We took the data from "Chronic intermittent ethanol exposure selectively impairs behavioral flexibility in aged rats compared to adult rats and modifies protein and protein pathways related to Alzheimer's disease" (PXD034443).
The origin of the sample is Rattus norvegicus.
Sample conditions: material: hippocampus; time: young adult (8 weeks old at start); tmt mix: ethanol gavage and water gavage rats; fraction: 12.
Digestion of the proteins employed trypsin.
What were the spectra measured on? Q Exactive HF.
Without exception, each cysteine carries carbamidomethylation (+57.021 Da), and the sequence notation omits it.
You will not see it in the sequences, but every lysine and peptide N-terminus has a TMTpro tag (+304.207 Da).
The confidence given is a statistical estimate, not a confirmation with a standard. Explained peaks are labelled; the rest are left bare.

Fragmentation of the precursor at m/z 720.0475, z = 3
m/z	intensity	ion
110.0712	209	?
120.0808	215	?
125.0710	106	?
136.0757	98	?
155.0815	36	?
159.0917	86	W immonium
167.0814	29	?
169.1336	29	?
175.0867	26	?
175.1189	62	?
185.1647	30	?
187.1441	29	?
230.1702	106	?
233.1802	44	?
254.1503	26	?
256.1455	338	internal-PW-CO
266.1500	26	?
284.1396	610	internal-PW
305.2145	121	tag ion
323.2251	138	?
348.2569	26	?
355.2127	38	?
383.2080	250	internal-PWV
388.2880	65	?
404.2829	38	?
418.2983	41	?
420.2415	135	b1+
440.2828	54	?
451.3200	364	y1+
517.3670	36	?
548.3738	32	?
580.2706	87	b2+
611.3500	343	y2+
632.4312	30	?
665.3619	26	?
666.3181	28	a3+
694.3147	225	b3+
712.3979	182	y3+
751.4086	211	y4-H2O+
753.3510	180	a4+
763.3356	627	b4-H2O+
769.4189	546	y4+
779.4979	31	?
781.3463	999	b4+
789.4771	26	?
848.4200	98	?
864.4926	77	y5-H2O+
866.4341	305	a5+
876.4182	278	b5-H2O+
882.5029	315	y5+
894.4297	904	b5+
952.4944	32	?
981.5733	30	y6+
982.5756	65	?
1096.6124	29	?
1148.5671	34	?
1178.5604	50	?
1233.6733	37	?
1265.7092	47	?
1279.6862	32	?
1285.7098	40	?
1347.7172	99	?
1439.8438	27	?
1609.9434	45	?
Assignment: DCNSIPWVLGTCK
Chance of being right: 99%
Molecular formula: C82[13C]14H154N20[15N]4O27S2; Precursor mass error: -0.0 ppm; Matched intensity: 76%; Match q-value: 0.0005